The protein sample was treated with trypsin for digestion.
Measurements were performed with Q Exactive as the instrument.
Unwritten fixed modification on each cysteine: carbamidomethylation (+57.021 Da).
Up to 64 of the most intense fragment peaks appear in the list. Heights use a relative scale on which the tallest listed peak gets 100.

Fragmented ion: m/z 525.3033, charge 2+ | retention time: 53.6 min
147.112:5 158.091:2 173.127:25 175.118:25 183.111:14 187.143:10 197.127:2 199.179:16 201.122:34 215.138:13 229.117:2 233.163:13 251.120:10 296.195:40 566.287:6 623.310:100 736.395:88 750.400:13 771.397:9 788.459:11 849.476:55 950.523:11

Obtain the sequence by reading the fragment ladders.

With a charge of 2+, the precursor at m/z 525.3033 amounts to 1048.592 Da as a neutral molecule.

y ions in order from the C-terminus, measured from water plus a proton (19.018):
y1 175.118: +156.100 = R
y? 566.287: +391.169 = unidentified residues
y? 623.310: +57.023 = G
y? 736.395: +113.085 = L/I
y? 849.476: +113.081 = L/I
y? 950.523: +101.047 = T
Remaining mass between the last y ion and MH+: 99.08 = V

These singly charged ions give only part of the sequence: VTLLG[391.169]R. Any L could be I.

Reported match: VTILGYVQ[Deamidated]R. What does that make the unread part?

YVQ[Deamidated] accounts for the 391.169 gap (calc. 391.174).
Peptide mass: 1048.592 Da (calculated).

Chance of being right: 95%
Peak labels: y5 (623.310), y6 (736.395), y7 (849.476), b3-H2O (296.195), b2 (201.122), y1 (175.118), a2 (173.127), b2-H2O (183.111), TI internal (215.138), y8 (950.523), TI-CO internal (187.143), y4 (566.287), VQ[Deamidated] internal (229.117), y1-NH3 (158.091), TI-H2O internal (197.127)